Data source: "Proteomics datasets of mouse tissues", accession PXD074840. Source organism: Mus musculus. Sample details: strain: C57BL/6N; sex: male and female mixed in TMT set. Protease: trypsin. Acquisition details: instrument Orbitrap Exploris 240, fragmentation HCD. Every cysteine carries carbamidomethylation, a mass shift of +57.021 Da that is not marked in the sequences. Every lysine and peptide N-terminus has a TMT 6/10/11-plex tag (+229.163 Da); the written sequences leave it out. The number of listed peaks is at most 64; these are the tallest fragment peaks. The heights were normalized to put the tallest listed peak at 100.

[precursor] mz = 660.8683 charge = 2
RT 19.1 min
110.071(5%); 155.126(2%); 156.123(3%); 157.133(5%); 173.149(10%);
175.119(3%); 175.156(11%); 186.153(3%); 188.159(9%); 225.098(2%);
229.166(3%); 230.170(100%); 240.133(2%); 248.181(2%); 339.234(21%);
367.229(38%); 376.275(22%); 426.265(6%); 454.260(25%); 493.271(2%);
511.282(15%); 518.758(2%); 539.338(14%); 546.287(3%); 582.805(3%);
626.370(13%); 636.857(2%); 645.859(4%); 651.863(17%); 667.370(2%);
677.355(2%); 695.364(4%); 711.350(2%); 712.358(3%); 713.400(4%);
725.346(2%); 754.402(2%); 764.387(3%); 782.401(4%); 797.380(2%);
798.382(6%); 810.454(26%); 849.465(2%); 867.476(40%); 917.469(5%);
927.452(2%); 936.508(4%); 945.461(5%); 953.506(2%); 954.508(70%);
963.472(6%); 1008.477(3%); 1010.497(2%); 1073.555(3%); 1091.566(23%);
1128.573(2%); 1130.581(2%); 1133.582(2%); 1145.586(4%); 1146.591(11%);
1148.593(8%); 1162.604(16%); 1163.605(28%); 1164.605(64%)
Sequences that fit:
1) HSGPSSYK 99%
Modified residues: only the fixed ones; Formula: C53[13C]8H95N13[15N]2O17; Intensity explained: 63%; Bond coverage: 7 of 7; From protein: Four and a half LIM domains protein 1 (Fhl1, A2AEX8); Measured neutral mass: 1319.722 Da
Assigned peaks: 110.071 H immonium | 230.170 whole tag | 339.234 a_1 | 367.229 b_1 | 376.275 y_1 | 426.265 a_2 | 454.260 b_2 | 493.271 b_3-H2O | 511.282 b_3 | 539.338 y_2 | 626.370 y_3 | 651.863 parent-H2O(2+) | 667.370 a_5 | 677.355 b_5-H2O | 695.364 b_5 | 713.400 y_4 | 754.402 a_6 | 764.387 b_6-H2O | 782.401 b_6 | 810.454 y_5 | 849.465 y_6-H2O | 867.476 y_6 | 917.469 a_7 | 927.452 b_7-H2O | 945.461 b_7 | 954.508 y_7